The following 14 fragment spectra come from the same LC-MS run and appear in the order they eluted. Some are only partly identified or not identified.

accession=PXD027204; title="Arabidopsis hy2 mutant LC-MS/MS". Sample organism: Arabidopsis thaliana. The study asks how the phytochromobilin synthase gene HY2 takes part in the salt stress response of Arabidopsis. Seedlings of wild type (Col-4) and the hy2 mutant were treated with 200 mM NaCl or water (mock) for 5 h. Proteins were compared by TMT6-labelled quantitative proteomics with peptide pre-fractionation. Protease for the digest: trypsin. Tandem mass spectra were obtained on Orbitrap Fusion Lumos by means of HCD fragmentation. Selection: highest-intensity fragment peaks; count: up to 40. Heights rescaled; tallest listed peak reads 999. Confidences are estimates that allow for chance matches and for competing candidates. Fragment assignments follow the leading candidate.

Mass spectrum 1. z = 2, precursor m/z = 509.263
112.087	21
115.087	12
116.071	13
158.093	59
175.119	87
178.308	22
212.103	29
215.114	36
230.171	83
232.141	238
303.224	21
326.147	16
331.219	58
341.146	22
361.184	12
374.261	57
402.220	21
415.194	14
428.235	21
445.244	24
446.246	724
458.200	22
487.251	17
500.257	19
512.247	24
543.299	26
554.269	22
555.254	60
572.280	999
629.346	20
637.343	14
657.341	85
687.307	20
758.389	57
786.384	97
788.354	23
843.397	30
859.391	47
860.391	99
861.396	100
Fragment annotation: 175.119 is y(1) +R; 232.141 is y(2) +G; 361.184 is y(3) +E; 572.280 is y(5) +PN; 687.307 is y(6) +D; 331.219 is b(1) +[TMT6plex]-T; 446.246 is b(2) +D; 543.299 is b(3) +P; 657.341 is b(4) +N; 786.384 is b(5) +E; 158.093 is y(1)-NH3; 215.114 is y(2)-NH3; 458.200 is y(4)-NH3; 554.269 is y(5)-H2O; 555.254 is y(5)-NH3; 428.235 is b(2)-H2O; 303.224 is a(1); 629.346 is a(4); 758.389 is a(5); 500.257 is precursor-H2O++; 212.103 is internal PN; 341.146 is internal PNE; 112.087 is immonium R-NH3; 230.171 is whole tag
Sequences that fit:
1) [TMT6plex]-TDPNEGR (confidence 0.99)
Elemental formula: C38[13C]4H69N12[15N]O16
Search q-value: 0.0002
From protein: Aldose 1-epimerase (T23J7.130, Q9STT3)
Position in protein: 109-115
Species: Arabidopsis thaliana
Precursor neutral mass: 1016.511 Da

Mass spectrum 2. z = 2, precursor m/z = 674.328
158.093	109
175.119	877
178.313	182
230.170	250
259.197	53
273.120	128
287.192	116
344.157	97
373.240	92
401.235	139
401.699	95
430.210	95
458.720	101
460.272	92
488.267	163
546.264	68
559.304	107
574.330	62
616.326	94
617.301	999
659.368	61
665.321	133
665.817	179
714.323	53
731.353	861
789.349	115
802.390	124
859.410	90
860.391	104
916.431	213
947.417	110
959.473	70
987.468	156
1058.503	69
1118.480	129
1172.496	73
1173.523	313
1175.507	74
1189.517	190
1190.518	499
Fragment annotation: 175.119 is y(1) +R; 546.264 is y(6); 617.301 is y(7) +A; 789.349 is y(9) +GD; 860.391 is y(10) +A; 947.417 is y(11) +S; 287.192 is b(1) +[TMT6plex]-G; 401.235 is b(2) +N; 488.267 is b(3) +S; 559.304 is b(4) +A; 616.326 is b(5) +G; 731.353 is b(6) +D; 802.390 is b(7) +A; 859.410 is b(8) +G; 916.431 is b(9) +G; 987.468 is b(10) +A; 1058.503 is b(11) +A; 158.093 is y(1)-NH3; 273.120 is y(2)-NH3; 344.157 is y(3)-NH3; 714.323 is b(6)-NH3; 259.197 is a(1); 373.240 is a(2); 460.272 is a(3); 959.473 is a(10); 665.321 is precursor-H2O++; 665.817 is precursor-NH3++; 230.170 is whole tag
Sequences that fit:
1) [TMT6plex]-GNSAGDAGGAADR (confidence 0.99)
Elemental formula: C49[13C]4H87N18[15N]O22
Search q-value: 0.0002
Precursor neutral mass: 1346.641 Da

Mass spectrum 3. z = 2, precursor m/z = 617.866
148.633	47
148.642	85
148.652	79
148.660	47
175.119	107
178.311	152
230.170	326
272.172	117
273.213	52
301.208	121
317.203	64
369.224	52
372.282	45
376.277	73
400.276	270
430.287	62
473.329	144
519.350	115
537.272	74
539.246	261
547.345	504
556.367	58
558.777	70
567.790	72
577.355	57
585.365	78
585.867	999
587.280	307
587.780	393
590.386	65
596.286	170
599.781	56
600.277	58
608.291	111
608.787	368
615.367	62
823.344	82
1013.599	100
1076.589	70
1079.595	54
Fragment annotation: 376.277 is y(1) +K[TMT6plex]; 473.329 is y(2) +P; 317.203 is b(1) +[TMT6plex]-S; 430.287 is b(2) +L; 615.367 is b(4) +AN; 556.367 is y(3)-CH4SO; 585.867 is precursor-CH4SO++; 230.170 is whole tag
Sequences that fit:
1) [TMT6plex]-SLANM[Oxidation]PK[TMT6plex] (confidence 0.90)
Elemental formula: C48[13C]8H97N11[15N]2O15S
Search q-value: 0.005
Precursor neutral mass: 1233.717 Da

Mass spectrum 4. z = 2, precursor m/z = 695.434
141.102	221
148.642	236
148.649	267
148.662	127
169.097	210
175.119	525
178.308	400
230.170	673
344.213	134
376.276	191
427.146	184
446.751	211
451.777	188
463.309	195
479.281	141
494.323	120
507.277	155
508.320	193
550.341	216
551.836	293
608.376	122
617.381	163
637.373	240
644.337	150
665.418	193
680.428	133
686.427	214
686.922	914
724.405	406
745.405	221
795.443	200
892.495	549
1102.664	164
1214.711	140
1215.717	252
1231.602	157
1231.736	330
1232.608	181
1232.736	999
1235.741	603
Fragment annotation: 175.119 is y(1) +R; 451.777 is b(4)++; 508.320 is b(5)++ +L; 1102.664 is b(6) +S; 551.836 is b(6)++; 608.376 is b(7)++ +L; 686.427 is precursor-H2O++; 686.922 is precursor-NH3++; 230.170 is whole tag
Sequences that fit:
1) [TMT6plex]-K[TMT6plex]NNSLSLR (confidence 0.45)
2) [TMT6plex]-K[TMT6plex]NNSISLR (confidence 0.45)
The I/L forms fit the peaks equally well.
Precursor neutral mass: 1388.853 Da

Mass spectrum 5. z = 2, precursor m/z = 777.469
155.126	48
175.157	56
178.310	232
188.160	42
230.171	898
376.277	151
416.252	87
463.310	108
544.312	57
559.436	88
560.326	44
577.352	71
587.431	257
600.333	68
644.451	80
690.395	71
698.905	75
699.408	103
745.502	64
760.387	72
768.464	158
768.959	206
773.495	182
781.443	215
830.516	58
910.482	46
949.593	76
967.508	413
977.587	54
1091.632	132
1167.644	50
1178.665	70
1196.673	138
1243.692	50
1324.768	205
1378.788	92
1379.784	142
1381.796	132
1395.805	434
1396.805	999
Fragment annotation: 376.277 is y(1) +K[TMT6plex]; 463.310 is y(2) +S; 577.352 is y(3) +N; 781.443 is y(5) +GF; 910.482 is y(6) +E; 967.508 is y(7) +G; 587.431 is b(1) +[TMT6plex]-K[TMT6plex]; 644.451 is b(2) +G; 773.495 is b(3) +E; 830.516 is b(4) +G; 977.587 is b(5) +F; 1091.632 is b(6) +N; 1178.665 is b(7) +S; 560.326 is y(3)-NH3; 559.436 is a(1); 745.502 is a(3); 949.593 is a(5); 768.464 is precursor-H2O++; 768.959 is precursor-NH3++; 230.171 is whole tag
Sequences that fit:
1) [TMT6plex]-K[TMT6plex]GEGFNSK[TMT6plex] (confidence 0.99)
Elemental formula: C61[13C]12H119N14[15N]3O19
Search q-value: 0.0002
Precursor neutral mass: 1552.923 Da

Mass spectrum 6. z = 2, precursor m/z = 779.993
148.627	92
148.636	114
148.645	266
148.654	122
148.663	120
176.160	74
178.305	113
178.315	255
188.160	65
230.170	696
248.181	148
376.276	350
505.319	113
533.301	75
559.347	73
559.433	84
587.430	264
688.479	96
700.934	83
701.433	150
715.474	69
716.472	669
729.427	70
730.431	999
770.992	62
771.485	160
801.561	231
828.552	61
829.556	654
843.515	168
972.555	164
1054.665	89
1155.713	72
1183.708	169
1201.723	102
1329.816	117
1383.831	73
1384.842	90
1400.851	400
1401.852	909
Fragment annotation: 376.276 is y(1) +K[TMT6plex]; 505.319 is y(2) +E; 730.431 is y(4) +PQ; 843.515 is y(5) +I; 972.555 is y(6) +E; 587.430 is b(1) +[TMT6plex]-K[TMT6plex]; 716.472 is b(2) +E; 829.556 is b(3) +I; 1054.665 is b(5) +PQ; 1183.708 is b(6) +E; 559.433 is a(1); 688.479 is a(2); 801.561 is a(3); 1155.713 is a(6); 770.992 is precursor-H2O++; 771.485 is precursor-NH3++; 230.170 is whole tag
Sequences that fit:
1) [TMT6plex]-K[TMT6plex]EIPQEK[TMT6plex] (confidence 0.95)
Elemental formula: C62[13C]12H126N13[15N]3O19
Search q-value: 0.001
Precursor neutral mass: 1557.971 Da

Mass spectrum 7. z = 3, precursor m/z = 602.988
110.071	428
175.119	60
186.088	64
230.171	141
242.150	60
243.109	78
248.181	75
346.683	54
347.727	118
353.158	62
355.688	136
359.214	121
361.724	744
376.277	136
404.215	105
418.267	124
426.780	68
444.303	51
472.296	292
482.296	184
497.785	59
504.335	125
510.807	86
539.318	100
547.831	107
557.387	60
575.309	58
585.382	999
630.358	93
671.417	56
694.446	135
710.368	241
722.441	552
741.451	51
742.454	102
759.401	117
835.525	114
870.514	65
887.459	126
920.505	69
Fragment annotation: 175.119 is y(1) +R; 630.358 is y(6); 759.401 is y(7) +E; 887.459 is y(8) +Q; 710.368 is b(4); 355.688 is b(4)++; 404.215 is b(5)++ +P; 920.505 is b(6) +L; 346.683 is b(4)-H2O++; 110.071 is immonium H; 230.171 is whole tag
Sequences that fit:
1) [TMT6plex]-HIDDPLQESAPSIR (confidence 0.99)
Elemental formula: C75[13C]4H128N21[15N]O26
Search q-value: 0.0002
Precursor neutral mass: 1805.942 Da

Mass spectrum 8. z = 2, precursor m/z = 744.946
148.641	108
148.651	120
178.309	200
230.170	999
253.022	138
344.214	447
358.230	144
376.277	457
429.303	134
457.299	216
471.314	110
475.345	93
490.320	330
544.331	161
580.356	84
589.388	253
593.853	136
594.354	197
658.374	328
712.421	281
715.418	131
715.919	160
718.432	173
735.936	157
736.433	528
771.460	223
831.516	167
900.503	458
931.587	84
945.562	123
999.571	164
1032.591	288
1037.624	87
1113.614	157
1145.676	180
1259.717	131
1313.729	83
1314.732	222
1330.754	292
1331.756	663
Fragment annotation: 376.277 is y(1) +K[TMT6plex]; 490.320 is y(2) +N; 589.388 is y(3) +V; 718.432 is y(4) +E; 831.516 is y(5) +L; 945.562 is y(6) +N; 1032.591 is y(7) +S; 1145.676 is y(8) +L; 344.214 is b(1) +[TMT6plex]-N; 457.299 is b(2) +L; 544.331 is b(3) +S; 658.374 is b(4) +N; 771.460 is b(5) +L; 900.503 is b(6) +E; 999.571 is b(7) +V; 1113.614 is b(8) +N; 429.303 is a(2); 735.936 is precursor-H2O++; 736.433 is precursor-NH3++; 230.170 is whole tag
Sequences that fit:
1) [TMT6plex]-NLSNLEVNK[TMT6plex] (confidence 0.99)
Elemental formula: C59[13C]8H115N15[15N]2O20
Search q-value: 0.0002
Precursor neutral mass: 1487.877 Da

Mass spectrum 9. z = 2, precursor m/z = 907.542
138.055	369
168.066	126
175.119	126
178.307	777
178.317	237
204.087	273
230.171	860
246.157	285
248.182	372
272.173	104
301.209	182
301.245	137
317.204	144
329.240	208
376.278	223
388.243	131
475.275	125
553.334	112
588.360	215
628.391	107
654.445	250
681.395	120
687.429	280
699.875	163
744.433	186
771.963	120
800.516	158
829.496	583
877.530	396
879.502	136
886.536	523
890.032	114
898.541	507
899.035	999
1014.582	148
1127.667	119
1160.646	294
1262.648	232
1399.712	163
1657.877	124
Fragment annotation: 175.119 is y(1) +R; 272.173 is y(2) +P; 654.445 is y(5) +IIR; 1014.582 is y(9); 1127.667 is y(10) +I; 301.209 is b(1) +[TMT6plex]-A; 388.243 is b(2) +S; 475.275 is b(3) +S; 588.360 is b(4) +I; 687.429 is b(5) +V; 800.516 is b(6) +I; 1160.646 is b(10); 771.963 is b(13)++ +IIR; 898.541 is precursor-H2O++; 899.035 is precursor-NH3++; 230.171 is whole tag
Sequences that fit:
1) [TMT6plex]-ASSIVISGTDIIRPR (confidence 0.99)
Elemental formula: C76[13C]4H141N22[15N]O24
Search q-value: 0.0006
Precursor neutral mass: 1813.069 Da

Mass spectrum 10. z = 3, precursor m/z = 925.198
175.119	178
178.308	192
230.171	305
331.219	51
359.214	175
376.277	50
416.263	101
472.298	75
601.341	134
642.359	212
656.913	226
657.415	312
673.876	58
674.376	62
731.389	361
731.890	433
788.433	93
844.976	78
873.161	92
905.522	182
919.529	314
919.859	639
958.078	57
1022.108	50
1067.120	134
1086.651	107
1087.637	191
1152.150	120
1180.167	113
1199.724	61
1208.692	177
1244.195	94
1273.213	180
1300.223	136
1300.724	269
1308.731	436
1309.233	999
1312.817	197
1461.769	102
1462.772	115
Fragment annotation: 175.119 is y(1) +R; 416.263 is y(3) +QI; 642.359 is y(5) +PE; 1086.651 is y(7) +SK[TMT6plex]; 1199.724 is y(8) +L; 1312.817 is y(9) +L; 656.913 is y(9)++; 359.214 is b(1) +[TMT6plex]-E; 472.298 is b(2) +I; 601.341 is b(3) +E; 673.876 is b(7)++; 1461.769 is b(8) +D; 731.389 is b(8)++; 331.219 is a(1); 919.529 is precursor-NH3+++; 230.171 is whole tag; 657.415 is y(9)++ isotope; 674.376 is b(7)++ isotope; 731.890 is b(8)++ isotope; 919.859 is precursor-NH3+++ isotope; 1462.772 is b(8) isotope
Sequences that fit:
1) [TMT6plex]-EIEMQK[TMT6plex]EDLLSK[TMT6plex]PEQIR (confidence 0.99)
Elemental formula: C113[13C]12H212N27[15N]3O37S
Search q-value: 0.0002
Precursor neutral mass: 2772.572 Da

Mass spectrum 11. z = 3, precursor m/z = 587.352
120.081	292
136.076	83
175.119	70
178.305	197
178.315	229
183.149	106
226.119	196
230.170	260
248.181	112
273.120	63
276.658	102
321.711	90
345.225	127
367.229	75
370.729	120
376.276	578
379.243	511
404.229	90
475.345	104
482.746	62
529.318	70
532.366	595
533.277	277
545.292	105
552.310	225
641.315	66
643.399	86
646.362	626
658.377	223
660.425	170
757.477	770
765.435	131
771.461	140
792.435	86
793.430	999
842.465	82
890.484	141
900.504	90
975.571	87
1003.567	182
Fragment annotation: 376.276 is y(1) +K[TMT6plex]; 475.345 is y(2) +V; 532.366 is y(3) +G; 660.425 is y(4) +Q; 757.477 is y(5) +P; 379.243 is y(5)++; 533.277 is b(3) +[TMT6plex]-SSE; 646.362 is b(4) +L; 793.430 is b(5) +F; 890.484 is b(6) +P; 1003.567 is b(7) +I; 643.399 is y(4)-NH3; 370.729 is y(5)-NH3++; 765.435 is a(5); 975.571 is a(7); 226.119 is internal PQ; 120.081 is immonium F; 230.170 is whole tag
Sequences that fit:
1) [TMT6plex]-SSELFPIPQGVK[TMT6plex] (confidence 0.99)
Elemental formula: C76[13C]8H136N16[15N]2O22
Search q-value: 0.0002
Precursor neutral mass: 1759.034 Da

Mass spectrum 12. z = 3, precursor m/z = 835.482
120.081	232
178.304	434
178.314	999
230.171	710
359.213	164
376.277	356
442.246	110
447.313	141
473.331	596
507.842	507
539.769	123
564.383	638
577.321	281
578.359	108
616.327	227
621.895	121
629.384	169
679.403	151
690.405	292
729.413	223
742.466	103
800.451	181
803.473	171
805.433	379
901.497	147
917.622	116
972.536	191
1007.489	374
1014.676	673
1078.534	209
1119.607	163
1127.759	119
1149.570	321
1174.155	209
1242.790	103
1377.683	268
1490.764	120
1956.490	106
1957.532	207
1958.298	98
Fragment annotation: 376.277 is y(1) +K[TMT6plex]; 473.331 is y(2) +P; 917.622 is y(4) +SK[TMT6plex]; 1014.676 is y(5) +P; 507.842 is y(5)++; 1127.759 is y(6) +L; 564.383 is y(6)++; 1242.790 is y(7) +D; 621.895 is y(7)++; 359.213 is b(1) +[TMT6plex]-E; 577.321 is b(3) +FA; 690.405 is b(4) +I; 805.433 is b(5) +D; 1007.489 is b(7) +SD; 1078.534 is b(8) +A; 1149.570 is b(9) +A; 1377.683 is b(11) +LD; 1490.764 is b(12) +L; 120.081 is immonium F; 230.171 is whole tag
Sequences that fit:
1) [TMT6plex]-EFAIDSDAALDLPSK[TMT6plex]PK[TMT6plex] (confidence 0.99)
Elemental formula: C105[13C]12H189N22[15N]3O34
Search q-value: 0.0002
Precursor neutral mass: 2503.424 Da

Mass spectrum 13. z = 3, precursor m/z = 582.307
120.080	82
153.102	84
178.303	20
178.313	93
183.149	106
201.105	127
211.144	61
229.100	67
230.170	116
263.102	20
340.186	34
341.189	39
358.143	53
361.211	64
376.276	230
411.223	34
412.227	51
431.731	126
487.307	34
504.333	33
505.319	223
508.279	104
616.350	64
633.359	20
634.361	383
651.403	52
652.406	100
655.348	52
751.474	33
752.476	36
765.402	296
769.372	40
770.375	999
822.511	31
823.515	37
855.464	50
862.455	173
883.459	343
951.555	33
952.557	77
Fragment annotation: 376.276 is y(1) +K[TMT6plex]; 505.319 is y(2) +E; 634.361 is y(3) +E; 765.402 is y(4) +M; 862.455 is y(5) +P; 431.731 is y(5)++; 361.211 is b(1) +[TMT6plex]-M; 508.279 is b(2) +F; 655.348 is b(3) +F; 770.375 is b(4) +D; 883.459 is b(5) +L; 487.307 is y(2)-H2O; 616.350 is y(3)-H2O; 855.464 is a(5); 183.149 is internal LP-CO; 201.105 is internal PM-CO; 211.144 is internal LP; 229.100 is internal PM; 263.102 is internal FD; 358.143 is internal PME; 120.080 is immonium F; 230.170 is whole tag
Sequences that fit:
1) [TMT6plex]-MFFDLPMEEK[TMT6plex] (confidence 0.99)
Elemental formula: C75[13C]8H127N13[15N]2O21S2
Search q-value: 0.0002
Precursor neutral mass: 1743.899 Da

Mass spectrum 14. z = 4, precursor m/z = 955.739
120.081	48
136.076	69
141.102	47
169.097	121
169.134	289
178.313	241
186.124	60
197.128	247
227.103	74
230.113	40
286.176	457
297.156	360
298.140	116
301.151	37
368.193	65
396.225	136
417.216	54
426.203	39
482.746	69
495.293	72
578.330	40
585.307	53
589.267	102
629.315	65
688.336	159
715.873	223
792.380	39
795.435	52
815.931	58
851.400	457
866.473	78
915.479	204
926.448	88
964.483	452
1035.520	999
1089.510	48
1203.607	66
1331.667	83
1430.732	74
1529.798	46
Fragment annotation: 286.176 is y(3) +PVA; 417.216 is y(4) +M; 585.307 is y(6) +PA; 589.267 is b(3) +[TMT6plex]-EDD; 688.336 is b(4) +V; 851.400 is b(5) +Y; 964.483 is b(6) +I; 1035.520 is b(7) +A; 1203.607 is b(9) +PA; 1331.667 is b(10) +Q; 1430.732 is b(11) +V; 1529.798 is b(12) +V; 141.102 is internal AP-CO; 169.097 is internal AP; 169.134 is internal VP-CO; 197.128 is internal VP; 227.103 is internal PE; 230.113 is internal TQ; 297.156 is internal PAQ; 298.140 is internal PEA; 301.151 is internal TQA; 368.193 is internal APAQ; 396.225 is internal PAQV; 495.293 is internal PAQVV; 629.315 is internal PLTTTD; 120.081 is immonium F; 136.076 is immonium Y
Sequences that fit:
1) [TMT6plex]-EDDVYIAPAQVVTQAAFVPEAPLTTTDYPAMPVA (confidence 0.90)
Elemental formula: C171[13C]4H268N37[15N]O55S
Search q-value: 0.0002
Precursor neutral mass: 3818.927 Da